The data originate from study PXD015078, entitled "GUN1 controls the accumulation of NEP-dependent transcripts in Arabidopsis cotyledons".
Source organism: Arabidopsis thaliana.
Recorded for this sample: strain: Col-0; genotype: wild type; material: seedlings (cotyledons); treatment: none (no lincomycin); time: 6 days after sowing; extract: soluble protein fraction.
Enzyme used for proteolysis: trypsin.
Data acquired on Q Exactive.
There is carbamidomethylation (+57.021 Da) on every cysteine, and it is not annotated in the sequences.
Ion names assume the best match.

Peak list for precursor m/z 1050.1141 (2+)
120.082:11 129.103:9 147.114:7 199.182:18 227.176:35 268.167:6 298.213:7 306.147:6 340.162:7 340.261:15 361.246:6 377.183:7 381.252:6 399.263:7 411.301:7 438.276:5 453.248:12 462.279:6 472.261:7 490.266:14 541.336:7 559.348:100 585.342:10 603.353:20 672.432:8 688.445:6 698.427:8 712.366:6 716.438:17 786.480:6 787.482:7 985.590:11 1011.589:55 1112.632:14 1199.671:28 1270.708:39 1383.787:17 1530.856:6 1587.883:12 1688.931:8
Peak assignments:
| m/z | ion |
|---|---|
| 120.082 | imm. F |
| 129.103 | y1-H2O |
| 147.114 | y1 |
| 199.182 | a2 |
| 227.176 | b2 |
| 298.213 | internal IIA |
| 306.147 | internal TGF |
| 340.162 | internal PQN |
| 340.261 | b3 |
| 361.246 | y3 |
| 377.183 | internal ATGF |
| 399.263 | internal IIAT |
| 411.301 | b4 |
| 453.248 | internal PQNI |
| 541.336 | y5-H2O |
| 559.348 | y5 |
| 672.432 | y6 |
| 688.445 | a7 |
| 698.427 | b7-H2O |
| 716.438 | b7 |
| 786.480 | y7 |
| 1011.589 | y9 |
| 1112.632 | y10 |
| 1199.671 | y11 |
| 1270.708 | y12 |
| 1383.787 | y13 |
| 1530.856 | y14 |
| 1587.883 | y15 |
| 1688.931 | y16 |
Best match: IIIATGFIASTPQNIPTTLK
How sure: 99%
Other candidates: none found
Modified residues: none; Error: +4.7 ppm; Intensity explained: 83%; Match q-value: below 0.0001; Neutral mass: 2098.214 Da; Order not fixed by the main ion series: P12-Q13, P16-T17, T18-L19